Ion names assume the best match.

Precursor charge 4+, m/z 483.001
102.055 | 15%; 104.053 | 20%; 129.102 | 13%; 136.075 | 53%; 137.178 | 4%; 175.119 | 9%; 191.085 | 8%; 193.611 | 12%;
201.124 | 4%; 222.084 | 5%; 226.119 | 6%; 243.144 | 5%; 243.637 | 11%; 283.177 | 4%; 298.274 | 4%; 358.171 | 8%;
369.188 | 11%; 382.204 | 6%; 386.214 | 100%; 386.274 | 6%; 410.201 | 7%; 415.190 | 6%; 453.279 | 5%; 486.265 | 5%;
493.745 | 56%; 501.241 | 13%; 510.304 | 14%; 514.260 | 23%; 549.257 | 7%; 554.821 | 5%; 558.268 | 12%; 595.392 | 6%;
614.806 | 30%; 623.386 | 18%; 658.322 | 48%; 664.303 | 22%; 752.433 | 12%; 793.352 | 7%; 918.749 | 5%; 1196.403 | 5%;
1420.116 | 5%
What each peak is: 175.119 -> y1 +R, 386.214 -> y3 +PN, 193.611 -> y3^2+, 501.241 -> y4 +D, 664.303 -> y5 +Y, 793.352 -> y6 +E, 243.144 -> b2 +NK, 358.171 -> b3 +D, 415.190 -> b4 +G, 514.260 -> b5 +V, 369.188 -> y3-NH3, 558.268 -> y10-H2O^2+, 226.119 -> b2-NH3, 486.265 -> a5, 283.177 -> int. PGK, 453.279 -> int. PGKVA, 510.304 -> int. PGKVAG, 102.055 -> imm. E, 136.075 -> imm. Y
First choice: NKDGVPGKVAGIEYDPNR
ID confidence: 99%
Backbone bonds with an ion: 9 of 17
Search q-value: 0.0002
Source protein: Large ribosomal subunit protein uL2 (rplB, A0A4V1GM18)
Position in protein: 70-87
Species: Eubacterium maltosivorans

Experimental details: Sample species: Eubacterium maltosivorans. Recorded for this sample: material: cells; medium: basal medium with 2.5 g/L peptone and 2.5 g/L yeast extract; time: late exponential phase. The proteins had been digested by trypsin. MS/MS on Orbitrap Exploris 480, fragmentation by HCD.